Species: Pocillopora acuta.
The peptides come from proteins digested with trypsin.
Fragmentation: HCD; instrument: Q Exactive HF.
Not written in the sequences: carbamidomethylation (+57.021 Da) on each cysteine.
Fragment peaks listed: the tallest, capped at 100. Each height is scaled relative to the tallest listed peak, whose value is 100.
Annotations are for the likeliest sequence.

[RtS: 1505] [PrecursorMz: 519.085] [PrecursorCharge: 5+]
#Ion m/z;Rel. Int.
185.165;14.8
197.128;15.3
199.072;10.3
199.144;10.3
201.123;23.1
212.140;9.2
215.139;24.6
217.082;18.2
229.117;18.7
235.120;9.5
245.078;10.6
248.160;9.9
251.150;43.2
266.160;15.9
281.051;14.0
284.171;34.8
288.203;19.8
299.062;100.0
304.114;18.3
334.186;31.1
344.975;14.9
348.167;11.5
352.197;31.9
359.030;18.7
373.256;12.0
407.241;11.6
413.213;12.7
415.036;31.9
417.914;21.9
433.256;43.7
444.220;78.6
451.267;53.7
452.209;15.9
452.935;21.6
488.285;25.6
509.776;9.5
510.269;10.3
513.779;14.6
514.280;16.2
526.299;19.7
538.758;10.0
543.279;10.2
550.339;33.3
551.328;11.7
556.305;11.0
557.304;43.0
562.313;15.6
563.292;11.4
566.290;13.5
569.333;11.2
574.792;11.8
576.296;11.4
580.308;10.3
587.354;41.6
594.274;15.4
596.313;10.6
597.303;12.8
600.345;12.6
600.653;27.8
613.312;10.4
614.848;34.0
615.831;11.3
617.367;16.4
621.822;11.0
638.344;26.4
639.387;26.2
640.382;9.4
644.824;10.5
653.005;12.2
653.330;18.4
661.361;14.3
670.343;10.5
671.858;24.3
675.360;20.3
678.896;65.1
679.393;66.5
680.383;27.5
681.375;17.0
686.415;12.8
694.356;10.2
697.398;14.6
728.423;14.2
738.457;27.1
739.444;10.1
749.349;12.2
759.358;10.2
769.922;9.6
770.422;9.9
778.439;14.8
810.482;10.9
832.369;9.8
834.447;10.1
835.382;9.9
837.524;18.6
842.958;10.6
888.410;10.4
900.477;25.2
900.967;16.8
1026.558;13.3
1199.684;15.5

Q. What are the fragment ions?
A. 284.171: y2+, 413.213: y3+, 526.299: y4+, 639.387: y5+, 738.457: y6+, 837.524: y7+, 1199.684: y10+, 600.345: y10++, 778.439: y13++, 842.958: y14++, 562.313: y14+++, 900.477: y15++, 600.653: y15+++, 638.344: y16+++, 251.150: b2+, 352.197: b3+, 451.267: b4+, 550.339: b5+, 266.160: y2-H2O+, 769.922: y13-NH3++, 834.447: y14-NH3++, 334.186: b3-H2O+, 433.256: b4-H2O+, 661.361: b6-H2O+, 770.422: y13-NH3++ isotope

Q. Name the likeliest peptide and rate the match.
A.
* IHTVVELDENNKPHQVVILEHK (0.99)

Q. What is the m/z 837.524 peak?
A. At m/z 837.524 the ion is y7+, which denotes the last 7 residues (VVILEHK), charge 1+.

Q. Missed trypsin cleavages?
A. Zero missed sites.

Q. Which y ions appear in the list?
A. y2, y3, y4, y5, y6, y7, y10, y13, y14, y15 and y16.

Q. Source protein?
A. Uncharacterized protein (pdam_00012611, A0A3M6UCY8, Pocillopora damicornis), residues 406 to 427 (not unique: other genes encoding it, 1).